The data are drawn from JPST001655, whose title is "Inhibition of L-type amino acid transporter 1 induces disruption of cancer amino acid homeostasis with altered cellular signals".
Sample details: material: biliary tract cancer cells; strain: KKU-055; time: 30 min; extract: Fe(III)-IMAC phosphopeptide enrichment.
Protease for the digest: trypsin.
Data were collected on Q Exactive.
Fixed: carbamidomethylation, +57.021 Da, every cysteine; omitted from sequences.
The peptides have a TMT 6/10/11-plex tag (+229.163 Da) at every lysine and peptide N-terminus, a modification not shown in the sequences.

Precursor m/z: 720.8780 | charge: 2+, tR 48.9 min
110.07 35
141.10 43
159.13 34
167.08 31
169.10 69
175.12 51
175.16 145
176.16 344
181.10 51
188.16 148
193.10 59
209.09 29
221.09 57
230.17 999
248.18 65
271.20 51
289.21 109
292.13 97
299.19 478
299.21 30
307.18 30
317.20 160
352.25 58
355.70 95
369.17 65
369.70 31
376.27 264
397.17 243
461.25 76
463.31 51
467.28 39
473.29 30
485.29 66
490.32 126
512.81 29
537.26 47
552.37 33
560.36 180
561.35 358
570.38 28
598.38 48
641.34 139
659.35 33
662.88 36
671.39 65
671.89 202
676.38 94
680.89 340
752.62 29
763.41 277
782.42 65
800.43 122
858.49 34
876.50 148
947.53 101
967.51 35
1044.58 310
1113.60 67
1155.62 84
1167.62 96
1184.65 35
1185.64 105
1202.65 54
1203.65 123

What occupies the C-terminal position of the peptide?
It is lysine (K).

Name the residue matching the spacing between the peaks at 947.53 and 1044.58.
Delta = 97.05; match: proline (P) (residue mass 97.05).

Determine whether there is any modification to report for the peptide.
Yes. To be listed: phosphorylation on S1.

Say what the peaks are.
ion	m/z
whole tag	230.17
a1	369.17
y1	376.27
b1	397.17
b3-H3PO4	467.28
y2-NH3	473.29
y2	490.32
a3	537.26
y3	561.35
y4-NH3	659.35
p-H3PO4^2	671.89
y4	676.38
y5	763.41
b6-H3PO4	782.42
y6-H2O	858.49
y6	876.50
y7	947.53
b8-H3PO4	967.51
y8	1044.58

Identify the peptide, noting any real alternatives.
S[Phospho]PALSDANK
Reliability: confident

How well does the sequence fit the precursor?
By calculation the m/z is 720.8786, which means an error of -0.9 ppm.

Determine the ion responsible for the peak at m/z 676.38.
mz=676.38; ion=y4; description=the last 4 residues (DANK), charge 1+

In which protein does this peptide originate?
DNA mismatch repair protein Msh6 (MSH6, P52701), residues 14 to 22.

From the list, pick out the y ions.
y1, y2, y3, y4, y5, y6, y7 and y8.